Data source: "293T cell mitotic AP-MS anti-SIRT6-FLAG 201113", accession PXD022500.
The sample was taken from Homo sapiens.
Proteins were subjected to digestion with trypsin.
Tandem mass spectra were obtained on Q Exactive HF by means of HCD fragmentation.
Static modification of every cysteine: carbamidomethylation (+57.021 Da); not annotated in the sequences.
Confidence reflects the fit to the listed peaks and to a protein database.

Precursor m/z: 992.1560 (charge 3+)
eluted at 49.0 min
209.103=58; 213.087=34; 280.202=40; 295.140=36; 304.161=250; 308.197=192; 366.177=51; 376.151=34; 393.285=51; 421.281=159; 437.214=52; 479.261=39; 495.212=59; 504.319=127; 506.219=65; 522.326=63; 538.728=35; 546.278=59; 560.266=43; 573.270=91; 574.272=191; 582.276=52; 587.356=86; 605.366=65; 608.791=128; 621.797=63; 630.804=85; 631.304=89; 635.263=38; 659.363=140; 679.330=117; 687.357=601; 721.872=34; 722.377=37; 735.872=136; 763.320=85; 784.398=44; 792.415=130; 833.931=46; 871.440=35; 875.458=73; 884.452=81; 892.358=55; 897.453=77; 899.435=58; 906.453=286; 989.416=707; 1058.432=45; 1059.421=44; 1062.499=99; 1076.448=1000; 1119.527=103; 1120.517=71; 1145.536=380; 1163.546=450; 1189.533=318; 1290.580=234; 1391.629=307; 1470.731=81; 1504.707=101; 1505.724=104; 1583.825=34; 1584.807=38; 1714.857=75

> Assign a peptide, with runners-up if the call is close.
AHLDHIPDYTPPLLTTISPEQESDER (prob. 99%)

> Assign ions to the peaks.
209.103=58 [b2]; 213.087=34 [int PD]; 280.202=40 [?]; 295.140=36 [?]; 304.161=250 [y2]; 308.197=192 [int PPL]; 366.177=51 [int HLD]; 376.151=34 [int PDY]; 393.285=51 [?]; 421.281=159 [int PPLL]; 437.214=52 [b4]; 479.261=39 [int LDHI]; 495.212=59 [y8^2+]; 504.319=127 [?]; 506.219=65 [y4]; 522.326=63 [int PPLLT]; 538.728=35 [y9^2+]; 546.278=59 [a5]; 560.266=43 [?]; 573.270=91 [b10-H2O^2+]; 574.272=191 [b5]; 582.276=52 [b10^2+]; 587.356=86 [?]; 605.366=65 [?]; 608.791=128 [?]; 621.797=63 [b11-H2O^2+]; 630.804=85 [b11^2+]; 631.304=89 [b11^2+ iso1]; 635.263=38 [y5]; 659.363=140 [a6]; 679.330=117 [b12^2+]; 687.357=601 [b6]; 721.872=34 [?]; 722.377=37 [?]; 735.872=136 [b13^2+]; 763.320=85 [y6]; 784.398=44 [?]; 792.415=130 [b14^2+]; 833.931=46 [b15-H2O^2+]; 871.440=35 [a8]; 875.458=73 [?]; 884.452=81 [b16-H2O^2+]; 892.358=55 [y7]; 897.453=77 [y16-H2O^2+]; 899.435=58 [b8]; 906.453=286 [y16^2+]; 989.416=707 [y8]; 1058.432=45 [y9-H2O]; 1059.421=44 [y9-NH3]; 1062.499=99 [b9]; 1076.448=1000 [y9]; 1119.527=103 [?]; 1120.517=71 [?]; 1145.536=380 [b10-H2O]; 1163.546=450 [b10]; 1189.533=318 [y10]; 1290.580=234 [y11]; 1391.629=307 [y12]; 1470.731=81 [b13]; 1504.707=101 [y13]; 1505.724=104 [?]; 1583.825=34 [b14]; 1584.807=38 [?]; 1714.857=75 [y15]

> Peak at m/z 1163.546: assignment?
m/z 1163.546 = b10; the first 10 residues (AHLDHIPDYT), charge 1+.

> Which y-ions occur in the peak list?
y2, y4, y5, y6, y7, y8, y9, y10, y11, y12, y13, y15 and y16.

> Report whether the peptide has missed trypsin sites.
No missed sites.